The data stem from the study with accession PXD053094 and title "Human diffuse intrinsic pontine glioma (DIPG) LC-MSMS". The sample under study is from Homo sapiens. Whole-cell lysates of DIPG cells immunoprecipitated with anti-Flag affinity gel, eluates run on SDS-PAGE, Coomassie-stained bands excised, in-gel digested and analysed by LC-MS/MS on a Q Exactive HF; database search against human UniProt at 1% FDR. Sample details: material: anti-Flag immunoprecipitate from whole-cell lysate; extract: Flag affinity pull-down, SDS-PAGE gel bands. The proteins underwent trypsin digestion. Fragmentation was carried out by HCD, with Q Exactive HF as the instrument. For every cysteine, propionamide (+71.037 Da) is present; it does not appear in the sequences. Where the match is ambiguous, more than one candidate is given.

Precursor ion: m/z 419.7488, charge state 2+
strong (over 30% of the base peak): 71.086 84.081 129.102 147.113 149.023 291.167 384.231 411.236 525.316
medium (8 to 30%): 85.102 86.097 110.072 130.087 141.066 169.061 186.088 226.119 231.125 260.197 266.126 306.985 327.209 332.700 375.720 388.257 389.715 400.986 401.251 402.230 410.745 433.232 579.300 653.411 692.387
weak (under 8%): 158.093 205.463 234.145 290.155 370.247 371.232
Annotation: {"147.113": "y1 +K", "260.197": "y2 +I", "388.257": "y3 +Q", "525.316": "y4 +H", "653.411": "y5 +K", "327.209": "y5++", "384.231": "y6++ +N", "186.088": "b2 +AN", "579.300": "b5 +KHQ", "290.155": "b5++", "692.387": "b6 +I", "129.102": "y1-H2O", "130.087": "y1-NH3", "370.247": "y3-H2O", "371.232": "y3-NH3", "375.720": "y6-NH3++", "169.061": "b2-NH3", "433.232": "b4-H2O", "158.093": "a2", "410.745": "precursor-H2O++", "411.236": "precursor-NH3++", "266.126": "int. HQ", "84.081": "imm(K-NH3)", "86.097": "imm(L/I)", "110.072": "imm(H)"}
Top candidate: ANKHQIK
Confidence: high
Molecular formula: C36H63N13O10; Calculated mass: 837.4821 Da; Error: +1.1 ppm; Intensity explained: 66%; Taxon: Homo sapiens; Stretches of unproven order: none